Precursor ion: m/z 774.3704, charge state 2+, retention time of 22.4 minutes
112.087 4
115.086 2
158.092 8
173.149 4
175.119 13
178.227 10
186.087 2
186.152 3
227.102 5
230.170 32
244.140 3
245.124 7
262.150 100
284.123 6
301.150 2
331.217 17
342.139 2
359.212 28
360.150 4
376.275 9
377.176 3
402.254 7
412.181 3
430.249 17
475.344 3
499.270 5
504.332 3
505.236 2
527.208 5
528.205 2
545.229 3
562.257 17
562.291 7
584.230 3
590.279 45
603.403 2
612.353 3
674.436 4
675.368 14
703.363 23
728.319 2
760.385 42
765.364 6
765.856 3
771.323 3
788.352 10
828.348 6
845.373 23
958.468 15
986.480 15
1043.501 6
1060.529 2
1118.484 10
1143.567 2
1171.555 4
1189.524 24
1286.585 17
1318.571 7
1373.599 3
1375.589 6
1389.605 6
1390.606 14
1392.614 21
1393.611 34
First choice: [TMT6plex]-EAC[Carbamidomethyl]LGPEGQDSR [confident]
Mods: a TMT 6/10/11-plex tag on the N-terminus and carbamidomethylation on C3
Monoisotopic mass: 1546.7249 Da
Precursor mass error: +0.9 ppm
Share of listed intensity explained: 76%
Bond coverage: 10 of 11
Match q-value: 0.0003
Residues whose order the peaks leave open: P6-E7
Fragment matches:
112.087: immonium R-NH3
158.092: y1-NH3
175.119: y1
186.087: int. GQ
227.102: int. PE
230.170: intact tag
244.140: y2-H2O
245.124: y2-NH3
262.150: y2
284.123: int. GPE
331.217: a1
359.212: b1
360.150: y3-NH3
377.176: y3
402.254: a2
412.181: int. PEGQ
430.249: b2
505.236: y4
527.208: int. PEGQD
545.229: y5-NH3
562.257: y5
590.279: b3
675.368: a4
703.363: b4
760.385: b5
765.364: precursor-H2O++
765.856: precursor-NH3++
771.323: y7-NH3
788.352: y7
828.348: y8-NH3
845.373: y8
986.480: b7
1043.501: b8
1118.484: y10
1143.567: a9
1171.555: b9
1189.524: y11
1286.585: b10

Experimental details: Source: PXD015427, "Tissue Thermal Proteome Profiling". The sample originates from Rattus norvegicus. Heated tissue or blood lysates processed with modified SP3, trypsin digestion, TMT10 labelling; shotgun LC-MS/MS on Q Exactive and Orbitrap Fusion Lumos. The digesting enzyme was trypsin. Method used for fragmentation: HCD.